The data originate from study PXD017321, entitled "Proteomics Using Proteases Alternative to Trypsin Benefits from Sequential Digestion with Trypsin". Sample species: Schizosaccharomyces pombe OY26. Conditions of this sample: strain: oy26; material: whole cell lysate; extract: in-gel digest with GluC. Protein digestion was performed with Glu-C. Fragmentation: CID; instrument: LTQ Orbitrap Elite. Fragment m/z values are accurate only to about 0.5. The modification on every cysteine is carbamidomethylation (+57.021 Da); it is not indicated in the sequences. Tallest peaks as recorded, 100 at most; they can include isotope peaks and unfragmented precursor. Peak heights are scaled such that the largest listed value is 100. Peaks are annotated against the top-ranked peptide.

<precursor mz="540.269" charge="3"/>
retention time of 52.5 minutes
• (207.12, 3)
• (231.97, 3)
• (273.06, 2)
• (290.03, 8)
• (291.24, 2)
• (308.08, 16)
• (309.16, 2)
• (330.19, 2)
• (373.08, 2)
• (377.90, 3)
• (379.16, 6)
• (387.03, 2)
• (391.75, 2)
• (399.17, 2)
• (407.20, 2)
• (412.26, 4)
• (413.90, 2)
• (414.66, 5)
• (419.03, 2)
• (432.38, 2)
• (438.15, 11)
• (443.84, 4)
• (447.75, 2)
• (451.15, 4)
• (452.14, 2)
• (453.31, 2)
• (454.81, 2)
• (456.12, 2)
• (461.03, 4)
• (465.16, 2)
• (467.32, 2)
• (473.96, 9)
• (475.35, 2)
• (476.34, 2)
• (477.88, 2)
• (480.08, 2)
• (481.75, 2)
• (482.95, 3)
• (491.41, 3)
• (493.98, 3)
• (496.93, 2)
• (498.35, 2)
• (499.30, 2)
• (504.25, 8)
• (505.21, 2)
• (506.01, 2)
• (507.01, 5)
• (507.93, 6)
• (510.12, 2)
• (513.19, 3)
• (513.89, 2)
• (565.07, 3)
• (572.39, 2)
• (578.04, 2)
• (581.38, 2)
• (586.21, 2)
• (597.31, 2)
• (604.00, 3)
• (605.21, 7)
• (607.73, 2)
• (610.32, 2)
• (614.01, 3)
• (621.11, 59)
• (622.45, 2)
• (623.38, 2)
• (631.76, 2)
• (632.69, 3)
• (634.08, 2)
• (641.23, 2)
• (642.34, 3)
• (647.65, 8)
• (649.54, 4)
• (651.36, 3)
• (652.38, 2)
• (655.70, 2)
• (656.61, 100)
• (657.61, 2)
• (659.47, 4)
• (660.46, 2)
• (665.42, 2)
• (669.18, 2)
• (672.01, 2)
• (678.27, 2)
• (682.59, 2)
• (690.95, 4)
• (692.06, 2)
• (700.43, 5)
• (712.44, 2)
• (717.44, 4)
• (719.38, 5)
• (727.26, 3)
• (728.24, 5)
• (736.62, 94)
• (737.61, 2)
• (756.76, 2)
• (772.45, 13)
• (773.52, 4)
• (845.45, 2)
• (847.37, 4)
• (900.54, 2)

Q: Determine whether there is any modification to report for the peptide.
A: No.

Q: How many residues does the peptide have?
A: Residues: 14.

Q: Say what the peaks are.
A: y2 +CE 308.08, y3 +A 379.16, y5 +PE 605.21, y7 +KN 847.37, b4 412.26, b5 +C 572.39, b7 +SI 772.45, b8 +K 900.54, b11++ +NPE 621.11, b12++ +A 656.61, b12+++ 438.15, b13++ +C 736.62, b6-NH3 642.34, b7 13C 773.52

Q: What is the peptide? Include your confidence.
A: KVLACSIKNPEACE
Confidence: very high, 99%

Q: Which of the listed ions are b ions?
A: b4, b5, b7, b8, b11, b12 and b13.